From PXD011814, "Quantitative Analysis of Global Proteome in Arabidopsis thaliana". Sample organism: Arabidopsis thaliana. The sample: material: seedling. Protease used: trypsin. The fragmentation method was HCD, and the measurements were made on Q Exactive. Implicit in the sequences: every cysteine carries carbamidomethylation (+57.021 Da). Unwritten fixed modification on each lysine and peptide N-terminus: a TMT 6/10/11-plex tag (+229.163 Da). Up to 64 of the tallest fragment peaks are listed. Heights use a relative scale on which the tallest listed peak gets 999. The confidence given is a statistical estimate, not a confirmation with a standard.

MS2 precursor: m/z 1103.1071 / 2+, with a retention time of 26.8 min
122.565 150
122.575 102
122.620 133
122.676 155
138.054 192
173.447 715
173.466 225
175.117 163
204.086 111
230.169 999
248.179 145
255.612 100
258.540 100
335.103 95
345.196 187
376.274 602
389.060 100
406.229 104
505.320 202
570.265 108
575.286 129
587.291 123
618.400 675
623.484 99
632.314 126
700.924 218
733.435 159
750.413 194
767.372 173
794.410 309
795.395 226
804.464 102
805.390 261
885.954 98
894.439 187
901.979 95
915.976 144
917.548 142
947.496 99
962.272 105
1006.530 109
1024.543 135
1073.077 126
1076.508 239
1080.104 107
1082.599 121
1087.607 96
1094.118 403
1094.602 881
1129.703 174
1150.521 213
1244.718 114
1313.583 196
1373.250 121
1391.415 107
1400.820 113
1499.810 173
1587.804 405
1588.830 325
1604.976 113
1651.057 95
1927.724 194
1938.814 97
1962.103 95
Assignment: ASSGSADRDVILADLEK
Confidence: 99%
PTMs: only the fixed ones
Mass error: -2.6 ppm
Share of listed intensity explained: 46%
Species: Arabidopsis thaliana
Observed mass: 2204.200 Da
Assigned peaks: 376.274 -> y1 | 505.320 -> y2 | 618.400 -> y3 | 733.435 -> y4 | 804.464 -> y5 | 917.548 -> y6 | 1129.703 -> y8 | 1244.718 -> y9 | 1400.820 -> y10 | 700.924 -> y10++ | 805.390 -> b7 | 1076.508 -> b9 | 1587.804 -> b14 | 794.410 -> b14++ | 1094.118 -> parent-H2O++ | 1094.602 -> parent-NH3++ | 230.169 -> intact tag